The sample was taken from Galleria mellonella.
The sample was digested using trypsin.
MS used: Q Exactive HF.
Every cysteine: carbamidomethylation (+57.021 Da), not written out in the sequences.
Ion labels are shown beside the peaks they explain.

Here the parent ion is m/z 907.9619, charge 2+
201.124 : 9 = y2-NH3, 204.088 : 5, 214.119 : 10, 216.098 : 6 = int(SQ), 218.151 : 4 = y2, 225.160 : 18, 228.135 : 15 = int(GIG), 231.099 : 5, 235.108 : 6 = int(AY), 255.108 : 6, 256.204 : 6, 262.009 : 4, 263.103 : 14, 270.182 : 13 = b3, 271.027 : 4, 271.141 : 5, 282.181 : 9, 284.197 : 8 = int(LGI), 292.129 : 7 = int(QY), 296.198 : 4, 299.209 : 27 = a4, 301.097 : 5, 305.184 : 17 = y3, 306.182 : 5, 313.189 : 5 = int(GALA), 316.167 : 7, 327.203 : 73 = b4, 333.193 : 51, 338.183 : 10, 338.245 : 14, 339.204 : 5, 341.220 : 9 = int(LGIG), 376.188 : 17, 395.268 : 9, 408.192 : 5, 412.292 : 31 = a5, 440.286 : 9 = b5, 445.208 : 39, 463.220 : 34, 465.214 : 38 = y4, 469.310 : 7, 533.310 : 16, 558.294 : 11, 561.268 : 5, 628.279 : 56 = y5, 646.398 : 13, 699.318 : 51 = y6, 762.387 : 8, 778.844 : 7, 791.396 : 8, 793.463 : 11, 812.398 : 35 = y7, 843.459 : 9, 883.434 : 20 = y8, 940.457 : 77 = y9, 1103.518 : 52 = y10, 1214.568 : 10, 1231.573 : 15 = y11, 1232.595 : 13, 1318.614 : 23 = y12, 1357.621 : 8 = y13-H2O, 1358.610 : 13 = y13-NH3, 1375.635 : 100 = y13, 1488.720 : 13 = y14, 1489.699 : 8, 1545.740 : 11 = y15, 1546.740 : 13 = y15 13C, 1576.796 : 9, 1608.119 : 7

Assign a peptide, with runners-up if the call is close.
GVLGIGSQYGALAYCSAK 0.99

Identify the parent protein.
Apolipophorin (Q68YP1), residues 1045 to 1062 (shared; other genes: 1).

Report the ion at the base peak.
That peak, m/z 1375.635, is y13: the last 13 residues (GSQYGALAYCSAK), charge 1+.

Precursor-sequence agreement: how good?
Taking 907.9589 as the calculated m/z, the error equals +3.3 ppm.